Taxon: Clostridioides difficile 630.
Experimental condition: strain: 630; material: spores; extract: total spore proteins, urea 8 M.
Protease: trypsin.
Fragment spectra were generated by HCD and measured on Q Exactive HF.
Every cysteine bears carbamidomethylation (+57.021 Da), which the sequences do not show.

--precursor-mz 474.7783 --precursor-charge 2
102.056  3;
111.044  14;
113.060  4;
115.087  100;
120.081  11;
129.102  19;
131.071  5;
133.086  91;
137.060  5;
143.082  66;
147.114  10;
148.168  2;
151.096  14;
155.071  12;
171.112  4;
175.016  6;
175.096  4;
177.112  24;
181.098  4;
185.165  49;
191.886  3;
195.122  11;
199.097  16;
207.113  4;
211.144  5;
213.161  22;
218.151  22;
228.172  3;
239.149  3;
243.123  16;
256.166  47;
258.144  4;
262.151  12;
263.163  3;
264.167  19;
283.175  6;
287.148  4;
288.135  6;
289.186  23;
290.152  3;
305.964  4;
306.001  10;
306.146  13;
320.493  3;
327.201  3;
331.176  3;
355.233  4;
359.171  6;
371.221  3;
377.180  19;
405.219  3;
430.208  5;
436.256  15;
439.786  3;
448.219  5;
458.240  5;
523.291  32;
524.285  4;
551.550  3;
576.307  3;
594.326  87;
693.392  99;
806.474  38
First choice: (+43.01)-VIVASFAAK (prob. 85%)
Elemental formula: C44H73N11O12; Calculated mass: 947.5440 Da; Precursor error: -2.1 ppm; Intensity explained: 68%; Backbone bonds with an ion: 8 of 8; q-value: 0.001; Protein match: Anti-sigma F factor (spoIIAB, Q189W4); Location: 21-29; Species: Clostridioides difficile; Order taken from the database: none
Marked peaks: {"y1": 147.114, "y2": 218.151, "y3": 289.186, "y4": 436.256, "y5": 523.291, "y5^2": 262.151, "y6": 594.326, "y7": 693.392, "y8": 806.474, "b1": 143.082, "b2": 256.166, "b3": 355.233, "y1-18": 129.102, "y6-18": 576.307, "a1": 115.087, "a2": 228.172, "VA internal": 171.112, "IV-28 internal": 185.165, "IV internal": 213.161, "VAS internal": 258.144, "ASF-18 internal": 288.135, "FAA internal": 290.152, "ASF internal": 306.146, "ASFA internal": 377.180, "imm F": 120.081}